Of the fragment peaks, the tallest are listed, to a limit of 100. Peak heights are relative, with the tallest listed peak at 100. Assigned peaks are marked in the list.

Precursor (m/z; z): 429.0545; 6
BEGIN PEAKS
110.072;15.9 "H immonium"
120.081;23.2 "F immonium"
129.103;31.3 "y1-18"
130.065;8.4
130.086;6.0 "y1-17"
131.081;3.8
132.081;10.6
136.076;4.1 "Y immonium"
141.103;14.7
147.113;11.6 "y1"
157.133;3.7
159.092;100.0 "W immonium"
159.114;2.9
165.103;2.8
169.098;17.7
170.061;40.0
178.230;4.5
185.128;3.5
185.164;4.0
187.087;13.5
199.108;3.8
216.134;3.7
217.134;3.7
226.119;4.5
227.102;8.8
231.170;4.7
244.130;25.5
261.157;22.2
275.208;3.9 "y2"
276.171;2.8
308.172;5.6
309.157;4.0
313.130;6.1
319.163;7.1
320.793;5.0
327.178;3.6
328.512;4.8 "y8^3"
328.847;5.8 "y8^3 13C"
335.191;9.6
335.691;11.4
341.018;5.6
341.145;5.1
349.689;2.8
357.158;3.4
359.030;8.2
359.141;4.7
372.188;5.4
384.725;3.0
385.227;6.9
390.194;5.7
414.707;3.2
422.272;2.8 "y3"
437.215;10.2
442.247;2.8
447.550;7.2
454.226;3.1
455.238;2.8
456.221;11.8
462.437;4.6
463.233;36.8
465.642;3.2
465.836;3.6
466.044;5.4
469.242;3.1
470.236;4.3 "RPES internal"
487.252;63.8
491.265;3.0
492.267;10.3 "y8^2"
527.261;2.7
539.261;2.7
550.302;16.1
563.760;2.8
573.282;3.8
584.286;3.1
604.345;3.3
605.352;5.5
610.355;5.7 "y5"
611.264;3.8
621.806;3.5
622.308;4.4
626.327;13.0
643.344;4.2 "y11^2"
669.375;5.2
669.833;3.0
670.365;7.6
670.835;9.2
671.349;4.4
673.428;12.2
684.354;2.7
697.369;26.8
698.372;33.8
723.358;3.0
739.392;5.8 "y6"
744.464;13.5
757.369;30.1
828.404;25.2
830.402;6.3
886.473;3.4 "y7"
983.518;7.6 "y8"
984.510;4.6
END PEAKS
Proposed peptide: WNYRPESTHLSSKPFETSFKK, 90%
Calculated monoisotopic mass: 2568.2761 Da
Error: +2.8 ppm
Matched intensity: 26%
Cleavages seen: 8 of 20
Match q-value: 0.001
Precursor neutral mass: 2568.283 Da
Probable co-eluting peptide: GIHELFVPENK, 3+, precursor 428.23. Ions: 261.16 -> y2, 308.17 -> b3, 437.22 -> b4, 487.25 -> y4, 550.30 -> b5, 697.37 -> b6

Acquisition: Enzymatic digestion was performed using trypsin. Recorded with HCD fragmentation (instrument: Orbitrap Fusion Lumos).